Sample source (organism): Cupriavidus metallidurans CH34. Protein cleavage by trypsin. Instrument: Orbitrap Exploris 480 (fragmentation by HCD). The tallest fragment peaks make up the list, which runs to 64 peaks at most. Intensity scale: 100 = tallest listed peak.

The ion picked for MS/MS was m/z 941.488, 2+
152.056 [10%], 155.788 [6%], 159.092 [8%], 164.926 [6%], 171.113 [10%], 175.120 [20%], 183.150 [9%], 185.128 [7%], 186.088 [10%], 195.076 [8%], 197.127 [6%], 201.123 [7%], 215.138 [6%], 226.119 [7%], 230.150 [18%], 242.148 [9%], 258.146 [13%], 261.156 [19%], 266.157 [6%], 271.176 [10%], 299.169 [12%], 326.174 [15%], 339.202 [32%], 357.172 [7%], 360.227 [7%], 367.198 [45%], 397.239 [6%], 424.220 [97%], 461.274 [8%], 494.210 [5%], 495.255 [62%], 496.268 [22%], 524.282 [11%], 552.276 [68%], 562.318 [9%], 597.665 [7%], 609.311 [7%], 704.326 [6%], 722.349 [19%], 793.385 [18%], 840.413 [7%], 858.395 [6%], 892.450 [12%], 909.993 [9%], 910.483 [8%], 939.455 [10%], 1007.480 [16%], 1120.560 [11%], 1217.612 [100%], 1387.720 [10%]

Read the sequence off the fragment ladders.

Since the precursor at m/z 941.488 has charge 2+, its neutral mass is 1880.961 Da.

Reading the y ions from the C-terminus, with water plus a proton (19.018) as the start:
y2 261.156: +242.138 = possibly E + L/I, or K + N (order not shown)
y3 360.227: +99.071 = V
y4 461.274: +101.047 = T
y5 562.318: +101.044 = T
y6 722.349: +160.031 = C(+57.02)
y7 793.385: +71.036 = A
y8 892.450: +99.065 = V
y9 1007.480: +115.030 = D
y10 1120.560: +113.080 = L/I
y11 1217.612: +97.052 = P
y13 1387.720: +170.108 = possibly A + V, or G + L/I (order not shown)
MH+ minus the last y ion: 494.25 = a gap (residues unknown)

b ions: N-terminus first, starting mass one proton (1.007):
b 367.198: +366.191 = a gap (residues unknown)
b 424.220: +57.022 = G
b 495.255: +71.035 = A
b 552.276: +57.021 = G

The complement of y 1217.612 lies 113.09 from b 552.276: L/I

These singly charged ions give only part of the sequence: [gap 366.191]GAGLPLDVAC[Carbamidomethyl]TTV[gap 242.138]. Leu and Ile weigh the same, so both are written L.

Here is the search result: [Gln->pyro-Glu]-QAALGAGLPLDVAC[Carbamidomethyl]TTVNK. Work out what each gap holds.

- [Gln->pyro-Glu]-QAAL: calculated 366.190, observed 366.191
- NK: calculated 242.138, observed 242.138
Its calculated mass is 1880.967 Da, and the precursor gives 1880.961.

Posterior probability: 99%
Annotation: 171.113 [LG internal], 185.128 [AL internal], 186.088 [GAG internal], 201.123 [TV internal], 226.119 [a3], 242.148 [ALG internal], 261.156 [y2], 299.169 [LGAG internal], 339.202 [a4], 360.227 [y3], 367.198 [b4], 424.220 [b5], 461.274 [y4], 495.255 [b6], 524.282 [a7], 552.276 [b7], 562.318 [y5], 609.311 [y11++], 722.349 [y6], 793.385 [y7], 892.450 [y8], 1007.480 [y9], 1120.560 [y10], 1217.612 [y11], 1387.720 [y13]